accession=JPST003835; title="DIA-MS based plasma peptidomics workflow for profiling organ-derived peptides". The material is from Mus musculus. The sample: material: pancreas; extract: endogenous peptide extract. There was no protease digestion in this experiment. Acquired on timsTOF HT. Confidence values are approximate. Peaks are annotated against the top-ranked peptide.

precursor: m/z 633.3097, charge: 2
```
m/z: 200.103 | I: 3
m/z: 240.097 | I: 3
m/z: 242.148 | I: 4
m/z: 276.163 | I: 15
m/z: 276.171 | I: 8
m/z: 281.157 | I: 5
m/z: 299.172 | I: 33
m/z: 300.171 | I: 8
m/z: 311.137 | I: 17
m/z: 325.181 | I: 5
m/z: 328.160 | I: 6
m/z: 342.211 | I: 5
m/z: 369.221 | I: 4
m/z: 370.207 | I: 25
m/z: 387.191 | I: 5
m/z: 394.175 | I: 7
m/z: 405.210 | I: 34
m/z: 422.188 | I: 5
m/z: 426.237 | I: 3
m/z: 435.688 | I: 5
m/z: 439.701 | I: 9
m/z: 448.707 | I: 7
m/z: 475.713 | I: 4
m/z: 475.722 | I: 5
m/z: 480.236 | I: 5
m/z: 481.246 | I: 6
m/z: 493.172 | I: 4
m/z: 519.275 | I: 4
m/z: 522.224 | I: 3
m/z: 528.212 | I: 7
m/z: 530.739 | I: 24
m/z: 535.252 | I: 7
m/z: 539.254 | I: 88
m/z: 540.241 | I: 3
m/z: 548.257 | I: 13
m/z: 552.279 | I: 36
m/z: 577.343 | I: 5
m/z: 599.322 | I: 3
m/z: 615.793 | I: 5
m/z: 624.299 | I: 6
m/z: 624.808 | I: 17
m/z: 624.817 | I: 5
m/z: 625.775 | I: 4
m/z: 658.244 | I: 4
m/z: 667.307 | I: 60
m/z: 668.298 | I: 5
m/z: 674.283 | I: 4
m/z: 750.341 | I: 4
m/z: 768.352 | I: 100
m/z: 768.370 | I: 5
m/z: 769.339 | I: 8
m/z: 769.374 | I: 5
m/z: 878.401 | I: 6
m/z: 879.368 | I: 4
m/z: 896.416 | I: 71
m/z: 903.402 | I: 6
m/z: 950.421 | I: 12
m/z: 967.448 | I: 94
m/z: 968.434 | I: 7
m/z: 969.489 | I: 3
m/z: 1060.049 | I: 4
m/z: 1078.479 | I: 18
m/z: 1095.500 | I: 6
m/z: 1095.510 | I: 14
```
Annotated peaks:
mz,ion
276.16,y2
405.21,y3
552.28,y4
667.31,y5
768.35,y6
896.42,y7
448.71,y7^2
967.45,y8
1095.51,y9
548.26,y9^2
299.17,b3
370.21,b4
599.32,b6
535.25,y4-NH3
750.34,y6-H2O
878.40,y7-H2O
439.70,y7-H2O^2
950.42,y8-NH3
475.71,y8-NH3^2
1078.48,y9-NH3
539.25,y9-H2O^2
481.25,b5-NH3
624.30,p-H2O^2
200.10,internal-QA
242.15,internal-IQ
328.16,internal-QAQ
Putative peptide: GIQAQTDFETR
Confidence: 0.99
Alternatives: -
Modified residues: none
Theoretical neutral mass: 1264.6048 Da
Intensity explained: 75%
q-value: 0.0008
Organism: Mus musculus
Order taken from the database: G1-I2, T10-R11